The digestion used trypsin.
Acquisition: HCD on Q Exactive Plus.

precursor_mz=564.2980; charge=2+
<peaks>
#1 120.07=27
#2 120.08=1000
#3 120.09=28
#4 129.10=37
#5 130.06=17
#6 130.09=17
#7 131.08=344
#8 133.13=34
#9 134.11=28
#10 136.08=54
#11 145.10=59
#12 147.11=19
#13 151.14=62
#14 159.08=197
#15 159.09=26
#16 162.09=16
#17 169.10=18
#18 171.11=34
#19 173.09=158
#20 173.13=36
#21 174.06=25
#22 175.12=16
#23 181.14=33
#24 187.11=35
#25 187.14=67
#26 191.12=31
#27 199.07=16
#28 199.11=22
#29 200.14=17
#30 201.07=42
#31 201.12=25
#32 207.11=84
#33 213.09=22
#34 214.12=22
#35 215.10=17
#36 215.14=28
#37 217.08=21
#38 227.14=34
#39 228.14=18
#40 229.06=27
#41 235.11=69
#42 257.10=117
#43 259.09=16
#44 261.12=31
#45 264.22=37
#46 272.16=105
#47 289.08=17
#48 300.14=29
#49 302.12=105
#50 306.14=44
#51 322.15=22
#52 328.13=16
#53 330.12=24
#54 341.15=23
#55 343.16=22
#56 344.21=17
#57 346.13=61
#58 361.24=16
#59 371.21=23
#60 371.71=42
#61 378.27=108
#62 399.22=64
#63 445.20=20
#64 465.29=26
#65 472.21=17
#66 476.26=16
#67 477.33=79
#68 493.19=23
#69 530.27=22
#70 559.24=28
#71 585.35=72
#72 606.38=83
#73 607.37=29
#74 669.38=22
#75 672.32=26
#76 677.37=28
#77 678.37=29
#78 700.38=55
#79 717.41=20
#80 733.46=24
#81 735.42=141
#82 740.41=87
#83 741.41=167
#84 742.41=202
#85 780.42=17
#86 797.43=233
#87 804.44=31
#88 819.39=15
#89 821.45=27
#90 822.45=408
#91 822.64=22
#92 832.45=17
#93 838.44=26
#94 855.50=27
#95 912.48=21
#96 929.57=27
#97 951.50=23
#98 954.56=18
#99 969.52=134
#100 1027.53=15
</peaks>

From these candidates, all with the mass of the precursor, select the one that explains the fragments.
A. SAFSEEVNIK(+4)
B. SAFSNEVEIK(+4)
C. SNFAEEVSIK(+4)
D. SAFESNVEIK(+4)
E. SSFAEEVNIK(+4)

A, i.e. SAFSEEVNIK(+4). Compare the matched b and y ions: 10 for A, 7 for B, 2 for C, 7 for D and 6 for E.

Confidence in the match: confident, 99%
Identified fragments: 120.08 immonium F | 131.08 a(2) | 133.13 y(1)-18 | 134.11 y(1)-17 | 151.14 y(1) | 159.08 b(2) | 199.07 int(SE-18) | 207.11 int(FS-28) | 214.12 int(VN) | 217.08 int(SE) | 235.11 int(FS) | 259.09 int(EE) | 264.22 y(2) | 306.14 b(3) | 343.16 int(EVN) | 346.13 int(SEE) | 361.24 y(3)-17 | 378.27 y(3) | 445.20 int(SEEV) | 472.21 int(EEVN) | 476.26 y(8)-18(2+) | 477.33 y(4) | 493.19 int(FSEE) | 606.38 y(5) | 717.41 y(6)-18 | 735.42 y(6) | 804.44 y(7)-18 | 822.45 y(7) | 969.52 y(8)